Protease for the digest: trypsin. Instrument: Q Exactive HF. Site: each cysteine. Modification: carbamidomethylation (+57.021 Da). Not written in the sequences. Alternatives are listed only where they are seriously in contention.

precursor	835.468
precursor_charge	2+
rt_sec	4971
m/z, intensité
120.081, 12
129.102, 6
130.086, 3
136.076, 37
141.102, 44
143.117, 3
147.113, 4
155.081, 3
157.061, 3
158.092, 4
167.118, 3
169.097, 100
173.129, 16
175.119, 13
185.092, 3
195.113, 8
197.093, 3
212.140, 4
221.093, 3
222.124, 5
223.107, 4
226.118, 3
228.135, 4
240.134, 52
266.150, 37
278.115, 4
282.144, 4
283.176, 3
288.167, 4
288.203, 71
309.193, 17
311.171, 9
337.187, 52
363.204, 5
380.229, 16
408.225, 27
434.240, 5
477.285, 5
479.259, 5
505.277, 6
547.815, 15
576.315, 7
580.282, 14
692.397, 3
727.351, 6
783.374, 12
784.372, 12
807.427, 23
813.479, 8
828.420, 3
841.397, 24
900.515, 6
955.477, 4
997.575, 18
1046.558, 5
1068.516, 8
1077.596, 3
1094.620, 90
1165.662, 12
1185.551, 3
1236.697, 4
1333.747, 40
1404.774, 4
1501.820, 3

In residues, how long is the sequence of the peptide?
Residues: 17.

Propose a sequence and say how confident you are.
PAPAPAAPPSPSLIDLR, probability 0.99

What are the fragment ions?
a2 141.102
y1-NH3 158.092
PP-CO internal 167.118
b2 169.097
y1 175.119
PS internal 185.092
PP internal 195.113
APA internal 240.134
b3 266.150
PPS internal 282.144
y2 288.203
a4 309.193
APAA internal 311.171
b4 337.187
PAPAA internal 408.225
b5 434.240
a6 477.285
b6 505.277
y10++ 547.815
b7 576.315
y7 813.479
y8 900.515
y9 997.575
y10-NH3 1077.596
y10 1094.620
y11 1165.662
y12 1236.697
y13 1333.747
y14 1404.774

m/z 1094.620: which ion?
The annotation at m/z 1094.620 is y10, which stands for the last 10 residues (PPSPSLIDLR), charge 1+.

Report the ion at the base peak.
m/z 169.097 represents b2, namely the first 2 residues (PA), charge 1+.

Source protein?
tRNA-binding domain-containing protein (KXV57_007926, A0A9P8ST30), residues 236 to 252.